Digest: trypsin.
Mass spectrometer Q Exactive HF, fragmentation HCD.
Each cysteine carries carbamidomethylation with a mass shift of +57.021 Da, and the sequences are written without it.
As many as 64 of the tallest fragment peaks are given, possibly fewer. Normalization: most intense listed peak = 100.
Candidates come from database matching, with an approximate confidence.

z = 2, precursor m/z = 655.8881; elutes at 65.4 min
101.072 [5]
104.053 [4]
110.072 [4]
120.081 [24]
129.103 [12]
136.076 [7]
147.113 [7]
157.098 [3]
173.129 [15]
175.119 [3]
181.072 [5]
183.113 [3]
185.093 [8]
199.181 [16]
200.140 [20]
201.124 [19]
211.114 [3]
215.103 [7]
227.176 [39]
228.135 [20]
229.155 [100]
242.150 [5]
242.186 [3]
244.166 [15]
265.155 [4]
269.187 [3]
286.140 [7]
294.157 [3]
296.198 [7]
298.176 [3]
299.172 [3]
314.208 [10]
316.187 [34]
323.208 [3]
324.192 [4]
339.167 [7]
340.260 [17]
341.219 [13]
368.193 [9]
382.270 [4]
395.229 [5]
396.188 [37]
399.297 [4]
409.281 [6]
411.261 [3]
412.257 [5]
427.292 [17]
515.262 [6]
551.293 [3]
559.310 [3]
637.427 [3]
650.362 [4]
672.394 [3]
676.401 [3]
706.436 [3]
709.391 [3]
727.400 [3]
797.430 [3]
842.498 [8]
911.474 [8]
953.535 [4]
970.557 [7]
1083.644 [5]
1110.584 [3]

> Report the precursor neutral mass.
1309.762 Da, calculated as (m/z − 1.00728) × 2.

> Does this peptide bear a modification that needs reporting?
None to report.

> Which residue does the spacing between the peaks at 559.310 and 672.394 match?
Delta = 113.084; match: leucine or isoleucine (L/I) (residue mass 113.084).

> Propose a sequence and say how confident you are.
  NLIQGLLTVDPK 99%

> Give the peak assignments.
immonium Q: 101.072
y1-H2O+: 129.103
y1+: 147.113
a2+: 200.140
b2+: 228.135
y2+: 244.166
b3-H2O+: 323.208
b3-NH3+: 324.192
b3+: 341.219
y5+: 559.310
y6+: 672.394
y8+: 842.498
y9-NH3+: 953.535
y9+: 970.557
y10+: 1083.644
Likely co-fragmented peptide: VDAINFVTQFR, 2+, precursor 655.35. Ions: y1+ 175.119, b2+ 215.103, b3+ 286.140, y4+ 551.293, y5+ 650.362, y6+ 797.430, y7+ 911.474